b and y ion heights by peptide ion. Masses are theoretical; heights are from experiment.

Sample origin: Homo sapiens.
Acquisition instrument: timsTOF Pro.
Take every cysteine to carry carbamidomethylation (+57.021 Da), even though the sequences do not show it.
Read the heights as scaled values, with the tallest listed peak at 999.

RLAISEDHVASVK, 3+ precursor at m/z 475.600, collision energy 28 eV
270.192 269 b2
333.213 127 y3
341.230 233 b3
404.250 164 y4
454.314 495 b4
461.741 309 b8^2+
503.319 115 y5
511.275 392 b9^2+
541.346 223 b5
546.793 291 b10^2+
590.309 267 b11^2+
640.378 127 y6
670.388 228 b6
785.415 999 b7
884.447 125 y8
922.474 149 b8
971.479 64 y9

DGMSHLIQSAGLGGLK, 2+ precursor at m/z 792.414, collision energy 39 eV
260.197 646 y2
317.218 578 y3
374.240 714 y4
391.128 469 b4
487.324 347 y5
528.187 605 b5
544.345 999 y6
615.382 299 y7
641.271 707 b6
702.414 537 y8
754.355 754 b7
830.473 727 y9
882.414 299 b8
943.557 693 y10
1040.483 347 b10
1056.641 632 y11
1097.504 557 b11
1193.700 387 y12
1210.589 347 b12
1280.732 482 y13
1324.631 578 b14

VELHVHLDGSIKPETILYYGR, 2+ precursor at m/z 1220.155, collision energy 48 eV
479.261 762 b4
578.330 596 b5
715.389 771 b6
828.473 202 b7
1111.578 999 y9

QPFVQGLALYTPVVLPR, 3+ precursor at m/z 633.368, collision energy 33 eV
484.324 329 y4
583.393 478 y5
680.445 999 y6
781.493 450 y7
841.457 209 b8
954.541 950 b9

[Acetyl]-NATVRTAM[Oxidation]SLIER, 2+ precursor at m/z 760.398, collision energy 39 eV
304.162 724 y2
417.246 572 y3
428.214 999 b4
530.330 732 y4
990.467 534 b9
1216.635 625 b11

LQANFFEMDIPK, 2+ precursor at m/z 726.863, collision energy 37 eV
242.150 651 b2
244.166 833 y2
313.187 863 b3
427.230 636 b4
472.277 999 y4
603.317 749 y5
732.360 447 y6
879.428 379 y7
1026.496 818 y8
1140.539 318 y9
1211.577 613 y10

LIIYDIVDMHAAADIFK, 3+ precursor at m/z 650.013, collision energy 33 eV
340.259 979 b3
522.292 565 y4
607.318 91 b10^2+
665.845 848 y12^2+
723.358 999 y13^2+
735.404 979 y7
861.432 979 y15^2+
872.462 636 y8